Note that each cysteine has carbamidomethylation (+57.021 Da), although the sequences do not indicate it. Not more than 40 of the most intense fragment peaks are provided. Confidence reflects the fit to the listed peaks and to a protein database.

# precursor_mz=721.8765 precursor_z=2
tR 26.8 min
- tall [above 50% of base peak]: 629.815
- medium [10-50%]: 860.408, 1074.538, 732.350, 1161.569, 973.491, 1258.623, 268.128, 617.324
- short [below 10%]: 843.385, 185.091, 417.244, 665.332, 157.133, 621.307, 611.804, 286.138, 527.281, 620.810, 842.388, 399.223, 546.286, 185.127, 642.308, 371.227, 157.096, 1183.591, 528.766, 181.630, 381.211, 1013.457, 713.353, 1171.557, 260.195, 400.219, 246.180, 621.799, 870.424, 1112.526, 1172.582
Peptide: LAPSTLQDAEGNVK
Reliability: 0.99
Chemical formula: C61H103N17O23; Mass error: -2.0 ppm; Share of listed intensity explained: 88%; Cleavages seen: 11 of 13; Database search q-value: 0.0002; Source protein: ATP synthase subunit H, mitochondrial (ATP14, Q12349); Position in protein: 48-61; Species: Saccharomyces cerevisiae; Order not shown by the fragments: G11-N12, V13-K14
Assigned peaks: 246.180 (y2 +VK) | 417.244 (y4 +GN) | 546.286 (y5 +E) | 617.324 (y6 +A) | 732.350 (y7 +D) | 860.408 (y8 +Q) | 973.491 (y9 +L) | 1074.538 (y10 +T) | 1161.569 (y11 +S) | 1258.623 (y12 +P) | 629.815 (y12^2+) | 665.332 (y13^2+ +A) | 185.127 (b2 +LA) | 400.219 (y4-17) | 843.385 (y8-17) | 528.766 (y10-18^2+) | 620.810 (y12-18^2+) | 621.307 (y12-17^2+) | 157.133 (a2) | 157.096 (int(PS-28)) | 185.091 (int(PS)) | 268.128 (int(PST-18)) | 286.138 (int(PST)) | 399.223 (int(PSTL)) | 527.281 (int(PSTLQ)) | 642.308 (int(PSTLQD))

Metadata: The sample analysed here came from Saccharomyces cerevisiae. The enzyme used for digestion was trypsin. Recorded with HCD fragmentation (instrument: Orbitrap Eclipse).